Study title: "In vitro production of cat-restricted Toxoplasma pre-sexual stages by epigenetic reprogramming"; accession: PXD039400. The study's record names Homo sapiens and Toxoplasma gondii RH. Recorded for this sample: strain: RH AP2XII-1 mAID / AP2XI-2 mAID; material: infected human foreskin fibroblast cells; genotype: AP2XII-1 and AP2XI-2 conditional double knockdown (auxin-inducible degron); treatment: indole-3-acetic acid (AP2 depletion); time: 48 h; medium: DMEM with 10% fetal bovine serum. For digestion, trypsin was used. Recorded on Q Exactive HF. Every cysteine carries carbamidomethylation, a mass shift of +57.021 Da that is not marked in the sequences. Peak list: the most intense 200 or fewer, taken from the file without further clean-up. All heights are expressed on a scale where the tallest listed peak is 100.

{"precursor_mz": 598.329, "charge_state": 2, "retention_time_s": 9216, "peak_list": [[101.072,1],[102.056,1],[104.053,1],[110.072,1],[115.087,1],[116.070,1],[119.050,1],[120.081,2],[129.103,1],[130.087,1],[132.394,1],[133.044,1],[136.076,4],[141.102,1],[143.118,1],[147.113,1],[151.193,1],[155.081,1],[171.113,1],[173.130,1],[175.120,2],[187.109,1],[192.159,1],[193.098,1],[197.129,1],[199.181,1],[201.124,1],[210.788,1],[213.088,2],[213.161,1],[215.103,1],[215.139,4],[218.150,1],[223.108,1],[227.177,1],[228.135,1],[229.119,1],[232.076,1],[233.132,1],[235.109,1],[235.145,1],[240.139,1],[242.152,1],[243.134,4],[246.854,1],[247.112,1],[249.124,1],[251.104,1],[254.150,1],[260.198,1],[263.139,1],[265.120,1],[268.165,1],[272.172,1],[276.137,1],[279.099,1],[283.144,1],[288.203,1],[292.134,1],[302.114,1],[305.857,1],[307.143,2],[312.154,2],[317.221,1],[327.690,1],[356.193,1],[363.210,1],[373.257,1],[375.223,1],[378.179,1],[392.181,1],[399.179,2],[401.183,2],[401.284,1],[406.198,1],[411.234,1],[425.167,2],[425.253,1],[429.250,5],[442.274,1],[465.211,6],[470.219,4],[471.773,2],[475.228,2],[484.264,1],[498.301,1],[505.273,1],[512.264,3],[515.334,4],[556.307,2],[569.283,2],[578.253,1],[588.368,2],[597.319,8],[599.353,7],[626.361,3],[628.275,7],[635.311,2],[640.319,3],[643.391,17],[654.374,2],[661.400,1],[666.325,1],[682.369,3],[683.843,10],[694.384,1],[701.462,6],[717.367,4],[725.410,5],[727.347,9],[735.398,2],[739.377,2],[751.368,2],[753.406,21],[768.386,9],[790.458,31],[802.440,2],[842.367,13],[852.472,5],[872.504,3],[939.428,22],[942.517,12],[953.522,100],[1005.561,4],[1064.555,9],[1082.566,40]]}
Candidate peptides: {"IEYFQNLIR": "almost certain, 99%"}
Mods: none; Formula: C56H86N14O15; Calculated mass: 1194.6397 Da; Explained intensity: 49%; Cleavages seen: 8 of 8; Order taken from the database: none
Ion assignments: 953.522 -> y7, 1082.566 -> y8, 790.458 -> y6, 643.391 -> y5, 1064.555 -> y8-H2O, 243.134 -> b2, 515.334 -> y4, 136.076 -> Imm-Y, 215.139 -> a2, 626.361 -> y5-NH3, 175.120 -> y1, 120.081 -> Imm-F, 406.198 -> b3, 356.193 -> int(QNL), 498.301 -> y4-NH3, 288.203 -> y2, 228.135 -> int(NL), 401.284 -> y3, 276.137 -> int(FQ), 199.181 -> int(LI-CO), 227.177 -> int(LI), 102.056 -> Imm-E, 101.072 -> Imm-Q